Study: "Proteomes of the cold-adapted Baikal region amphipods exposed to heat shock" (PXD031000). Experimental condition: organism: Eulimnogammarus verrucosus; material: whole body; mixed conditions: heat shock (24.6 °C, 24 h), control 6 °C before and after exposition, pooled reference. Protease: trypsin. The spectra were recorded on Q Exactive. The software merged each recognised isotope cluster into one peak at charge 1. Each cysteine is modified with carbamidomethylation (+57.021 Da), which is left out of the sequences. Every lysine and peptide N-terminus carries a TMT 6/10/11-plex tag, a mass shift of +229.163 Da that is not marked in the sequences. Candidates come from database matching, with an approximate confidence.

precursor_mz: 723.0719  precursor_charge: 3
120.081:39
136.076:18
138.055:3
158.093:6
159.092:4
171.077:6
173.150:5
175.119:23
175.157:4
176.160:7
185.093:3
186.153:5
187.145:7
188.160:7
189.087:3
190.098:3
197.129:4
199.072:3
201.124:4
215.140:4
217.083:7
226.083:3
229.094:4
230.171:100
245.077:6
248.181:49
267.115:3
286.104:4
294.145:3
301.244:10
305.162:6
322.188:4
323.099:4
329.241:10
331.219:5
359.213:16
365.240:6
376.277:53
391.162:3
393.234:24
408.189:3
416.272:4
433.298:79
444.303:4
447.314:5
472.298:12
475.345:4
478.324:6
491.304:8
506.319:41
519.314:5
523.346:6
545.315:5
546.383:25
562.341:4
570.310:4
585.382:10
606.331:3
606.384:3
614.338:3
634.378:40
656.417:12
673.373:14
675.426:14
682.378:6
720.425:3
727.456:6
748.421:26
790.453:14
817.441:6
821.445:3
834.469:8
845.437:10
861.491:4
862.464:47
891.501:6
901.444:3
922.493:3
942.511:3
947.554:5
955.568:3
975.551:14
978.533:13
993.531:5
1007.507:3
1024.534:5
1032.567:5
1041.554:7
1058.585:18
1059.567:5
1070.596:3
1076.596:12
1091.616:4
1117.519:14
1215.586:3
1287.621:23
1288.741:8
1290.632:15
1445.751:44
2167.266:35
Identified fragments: 376.277 (y1 +K) | 433.298 (y2 +G) | 546.383 (y3 +L) | 675.426 (y4 +E) | 790.453 (y5 +D) | 891.501 (y6 +T) | 978.533 (y7 +S) | 1091.616 (y8 +I) | 393.234 (b1 +Y) | 506.319 (b2 +I) | 634.378 (b3 +Q) | 748.421 (b4 +N) | 862.464 (b5 +N) | 975.551 (b6 +L) | 1076.596 (b7 +T) | 416.272 (y2-NH3) | 845.437 (b5-NH3) | 1058.585 (b7-H2O) | 1059.567 (b7-NH3) | 365.240 (a1) | 478.324 (a2) | 606.384 (a3) | 720.425 (a4) | 834.469 (a5) | 947.554 (a6) | 171.077 (int(ST-H2O)) | 187.145 (int(LT-CO)) | 189.087 (int(ST)) | 197.129 (int(LT-H2O)) | 199.072 (int(TD-H2O)) | 201.124 (int(IS)) | 215.140 (int(LT)) | 217.083 (int(TD)) | 229.094 (int(NN)) | 245.077 (int(DE)) | 136.076 (imm(Y)) | 230.171 (whole tag)
Likeliest peptide: YIQNNLTISTDELGK
Probability: 0.99
Mods: only the fixed ones | Theoretical neutral mass: 2166.1938 Da | Error: +0.0 ppm | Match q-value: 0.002 | Observed mass: 2166.194 Da | Stretches of unproven order: none